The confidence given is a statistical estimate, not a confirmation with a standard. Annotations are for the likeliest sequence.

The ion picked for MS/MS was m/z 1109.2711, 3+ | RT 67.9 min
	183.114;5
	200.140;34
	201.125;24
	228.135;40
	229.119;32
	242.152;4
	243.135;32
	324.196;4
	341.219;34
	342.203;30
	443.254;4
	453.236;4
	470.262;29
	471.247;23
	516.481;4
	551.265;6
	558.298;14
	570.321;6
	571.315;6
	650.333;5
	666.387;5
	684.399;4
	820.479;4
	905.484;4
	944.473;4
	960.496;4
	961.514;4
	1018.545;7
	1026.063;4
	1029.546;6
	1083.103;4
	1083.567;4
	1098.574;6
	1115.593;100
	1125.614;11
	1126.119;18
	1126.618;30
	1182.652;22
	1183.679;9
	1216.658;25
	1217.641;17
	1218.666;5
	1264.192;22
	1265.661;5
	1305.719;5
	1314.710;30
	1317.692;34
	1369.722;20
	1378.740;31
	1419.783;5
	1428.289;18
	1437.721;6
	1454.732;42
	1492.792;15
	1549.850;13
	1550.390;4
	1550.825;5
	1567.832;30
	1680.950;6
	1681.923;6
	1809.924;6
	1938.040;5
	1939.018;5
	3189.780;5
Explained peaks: 551.265 y5, 650.333 y6 +V, 1018.545 y10, 1115.593 y11 +P, 558.298 y11(2+), 1216.658 y12 +T, 1317.692 y13 +T, 1454.732 y14 +H, 1567.832 y15 +I, 905.484 y17(2+) +Q[+0.9840]I, 1938.040 y18 +Q, 1026.063 y19(2+) +L, 1126.119 y21(2+) +SI, 1182.652 y22(2+) +I, 1264.192 y23(2+) +Y, 1314.710 y24(2+) +T, 1378.740 y25(2+) +Q, 1428.289 y26(2+) +V, 1492.792 y27(2+) +E, 228.135 b2 +NL, 341.219 b3 +L, 470.262 b4 +E, 961.514 b8, 1098.574 y11-NH3, 1437.721 y14-NH3, 1550.825 y15-NH3, 960.496 y18-H2O(2+), 1305.719 y24-H2O(2+), 1369.722 y25-H2O(2+), 1419.783 y26-NH3(2+), 324.196 b3-NH3, 453.236 b4-NH3, 944.473 b8-NH3, 200.140 a2, 183.114 int(IS-H2O), 201.125 int(IS), 229.119 int(EV), 242.152 int(LQ), 243.135 int(LE), 342.203 int(LEV), 1126.618 y21(2+)+i
Putative IDs: {"NLLEVQTYISILQQ[+0.9840]IIHTTPPASIVTSGMR with an M+1 precursor": "75%", "N[+0.9840]LLEVQTYISILQQ[+0.9840]IIHTTPPASIVTSGMR": "15%"}
Either deamidation, or the instrument picked a heavier isotope.
Protein: Filensin (BFSP1, Q12934)
Residues: 179-208
Precursor neutral mass: 3324.791 Da (M+1 peak)

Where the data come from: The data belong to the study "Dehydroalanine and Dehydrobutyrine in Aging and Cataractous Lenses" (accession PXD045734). Species: Homo sapiens. Experimental condition: material: lens fiber cells; extract: urea-insoluble fraction; lens region: inner nucleus. Digestion was done with trypsin. Which instrument and fragmentation? Q Exactive and HCD.